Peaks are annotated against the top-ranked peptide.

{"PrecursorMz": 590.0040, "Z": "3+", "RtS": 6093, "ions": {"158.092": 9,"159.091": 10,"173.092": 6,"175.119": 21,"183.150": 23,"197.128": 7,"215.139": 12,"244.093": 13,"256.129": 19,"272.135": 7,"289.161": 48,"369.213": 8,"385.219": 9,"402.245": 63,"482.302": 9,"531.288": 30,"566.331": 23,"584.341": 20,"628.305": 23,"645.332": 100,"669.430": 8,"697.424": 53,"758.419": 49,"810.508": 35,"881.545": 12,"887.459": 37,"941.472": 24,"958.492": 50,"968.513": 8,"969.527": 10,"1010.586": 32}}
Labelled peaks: y1 = 175.119; y3 = 289.161; y4 = 402.245; y5 = 531.288; y6 = 645.332; y7 = 758.419; y8 = 887.459; y9 = 958.492; b6 = 584.341; b7 = 697.424; b8 = 810.508; b9 = 881.545; b10 = 1010.586; y1-NH3 = 158.092; y3-NH3 = 272.135; y4-NH3 = 385.219; y6-NH3 = 628.305; y9-NH3 = 941.472; b6-H2O = 566.331; a7 = 669.430; internal-NE = 244.093; internal-SPA = 256.129; internal-LSPA = 369.213
Best hit: KLSPASLLAELNEIGGR
Posterior probability: 99%
Calculated mass: 1766.9890 Da
Mass error: +0.6 ppm
Explained intensity: 89%
Protein: argininosuccinate synthase (KK1_011530, A0A151TE43)
Location: 273-289

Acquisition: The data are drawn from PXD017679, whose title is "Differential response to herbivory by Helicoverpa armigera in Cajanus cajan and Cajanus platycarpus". Sample organism: Cajanus cajan. The sample: material: leaf. Enzyme used for proteolysis: trypsin. These spectra were measured on Q Exactive HF.